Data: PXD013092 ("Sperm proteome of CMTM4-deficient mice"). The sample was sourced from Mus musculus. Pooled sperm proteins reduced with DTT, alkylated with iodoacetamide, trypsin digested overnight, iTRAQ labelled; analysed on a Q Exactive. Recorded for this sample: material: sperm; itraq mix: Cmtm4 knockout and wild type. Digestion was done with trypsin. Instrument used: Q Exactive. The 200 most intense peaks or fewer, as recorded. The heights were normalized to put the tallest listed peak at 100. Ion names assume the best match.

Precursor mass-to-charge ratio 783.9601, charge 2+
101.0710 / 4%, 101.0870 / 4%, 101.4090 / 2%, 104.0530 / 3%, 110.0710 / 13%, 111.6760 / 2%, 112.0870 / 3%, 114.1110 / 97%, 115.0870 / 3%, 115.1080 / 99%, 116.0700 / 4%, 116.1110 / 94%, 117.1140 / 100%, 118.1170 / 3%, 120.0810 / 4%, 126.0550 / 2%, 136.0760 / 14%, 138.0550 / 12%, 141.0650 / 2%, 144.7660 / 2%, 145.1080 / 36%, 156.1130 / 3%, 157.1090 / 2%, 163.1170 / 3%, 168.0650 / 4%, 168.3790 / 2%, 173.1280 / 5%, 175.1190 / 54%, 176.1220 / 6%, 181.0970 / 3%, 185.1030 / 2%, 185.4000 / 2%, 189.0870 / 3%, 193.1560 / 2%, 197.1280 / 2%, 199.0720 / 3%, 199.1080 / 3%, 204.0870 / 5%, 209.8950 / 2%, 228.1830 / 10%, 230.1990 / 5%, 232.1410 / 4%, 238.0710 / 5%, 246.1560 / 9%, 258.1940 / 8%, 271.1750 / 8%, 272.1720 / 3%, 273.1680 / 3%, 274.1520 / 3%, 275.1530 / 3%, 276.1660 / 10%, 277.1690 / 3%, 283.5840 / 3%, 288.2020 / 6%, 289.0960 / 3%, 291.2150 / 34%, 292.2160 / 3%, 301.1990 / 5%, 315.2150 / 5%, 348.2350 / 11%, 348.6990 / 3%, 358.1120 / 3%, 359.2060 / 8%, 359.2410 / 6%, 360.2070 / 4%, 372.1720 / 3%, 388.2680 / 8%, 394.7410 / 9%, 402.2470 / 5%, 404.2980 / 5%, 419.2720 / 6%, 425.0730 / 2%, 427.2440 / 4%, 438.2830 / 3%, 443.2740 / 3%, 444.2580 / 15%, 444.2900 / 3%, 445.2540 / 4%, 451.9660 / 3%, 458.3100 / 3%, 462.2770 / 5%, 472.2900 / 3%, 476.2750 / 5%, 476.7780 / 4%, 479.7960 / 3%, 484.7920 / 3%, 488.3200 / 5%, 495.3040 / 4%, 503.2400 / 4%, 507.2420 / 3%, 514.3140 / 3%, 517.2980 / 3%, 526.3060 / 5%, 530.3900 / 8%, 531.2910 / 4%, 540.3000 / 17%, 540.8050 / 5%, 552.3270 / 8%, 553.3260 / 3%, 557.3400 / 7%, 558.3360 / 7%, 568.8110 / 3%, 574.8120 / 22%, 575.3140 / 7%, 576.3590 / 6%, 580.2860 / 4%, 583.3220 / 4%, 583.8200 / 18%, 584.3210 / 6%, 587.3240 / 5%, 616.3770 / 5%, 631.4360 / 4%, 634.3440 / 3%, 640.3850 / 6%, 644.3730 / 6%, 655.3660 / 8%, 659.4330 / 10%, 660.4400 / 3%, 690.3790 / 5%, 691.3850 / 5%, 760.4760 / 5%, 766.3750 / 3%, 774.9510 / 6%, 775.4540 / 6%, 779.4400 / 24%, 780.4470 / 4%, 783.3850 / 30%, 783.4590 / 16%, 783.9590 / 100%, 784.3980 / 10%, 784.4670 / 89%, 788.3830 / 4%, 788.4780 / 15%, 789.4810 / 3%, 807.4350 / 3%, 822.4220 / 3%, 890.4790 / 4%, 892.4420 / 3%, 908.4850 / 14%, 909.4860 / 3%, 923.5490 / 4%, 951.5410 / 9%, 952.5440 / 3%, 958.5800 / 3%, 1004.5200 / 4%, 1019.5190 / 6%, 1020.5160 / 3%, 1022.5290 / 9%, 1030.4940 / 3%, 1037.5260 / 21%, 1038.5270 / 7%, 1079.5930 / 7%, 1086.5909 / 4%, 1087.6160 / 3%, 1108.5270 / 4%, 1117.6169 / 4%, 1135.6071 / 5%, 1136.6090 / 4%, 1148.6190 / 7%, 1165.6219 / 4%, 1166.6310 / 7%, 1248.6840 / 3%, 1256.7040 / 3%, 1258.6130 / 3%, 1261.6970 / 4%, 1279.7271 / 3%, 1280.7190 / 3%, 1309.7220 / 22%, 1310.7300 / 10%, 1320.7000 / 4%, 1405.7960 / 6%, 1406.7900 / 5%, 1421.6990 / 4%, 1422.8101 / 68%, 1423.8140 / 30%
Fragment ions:
- 175.1190: y1
- 288.2020: y2
- 488.3200: y4
- 616.3770: y5
- 779.4400: y6
- 908.4850: y7
- 1037.5260: y8
- 1309.7220: y9
- 655.3660: y9 2+
- 258.1940: b1
- 530.3900: b2
- 659.4330: b3
- 788.4780: b4
- 951.5410: b5
- 476.2750: b5 2+
- 1079.5930: b6
- 540.3000: b6 2+
- 1166.6310: b7
- 583.8200: b7 2+
- 1279.7271: b8
- 157.1090: y1-H2O
- 271.1750: y2-NH3
- 890.4790: y7-H2O
- 1019.5190: y8-H2O
- 531.2910: b6-H2O 2+
- 1148.6190: b7-H2O
- 574.8120: b7-H2O 2+
- 1261.6970: b8-H2O
- 230.1990: a1
- 631.4360: a3
- 760.4760: a4
- 923.5490: a5
- 774.9510: p-H2O 2+
- 783.9590: p 2+
- 402.2470: int. K(itraq4)E
- 101.0710: immonium Q
- 112.0870: immonium R-NH3
- 136.0760: immonium Y
- 145.1080: intact tag
- 114.1110: tag reporter
- 115.1080: tag reporter
- 116.1110: tag reporter
- 117.1140: tag reporter
- 118.1170: tag reporter isotope
- 176.1220: y1 isotope
- 476.7780: b5 2+ isotope
- 540.8050: b6 2+ isotope
- 575.3140: b7-H2O 2+ isotope
- 584.3210: b7 2+ isotope
- 660.4400: b3 isotope
- 775.4540: p-H2O 2+ isotope
- 780.4470: y6 isotope
- 784.4670: p 2+ isotope
- 789.4810: b4 isotope
- 909.4860: y7 isotope
- 952.5440: b5 isotope
- 1020.5160: y8-H2O isotope
- 1038.5270: y8 isotope
- 1310.7300: y9 isotope
Call: (itraq4)-LK(itraq4)EEYQSLIR
Certainty: 99%
Not ruled out: n/a
Theoretical neutral mass: 1565.9021 Da; Bonds covered: 9 of 9; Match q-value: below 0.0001; Protein match: Ubiquitin-fold modifier-conjugating enzyme 1 (Ufc1, Q9CR09); Protein positions: 32-41; Species: Mus musculus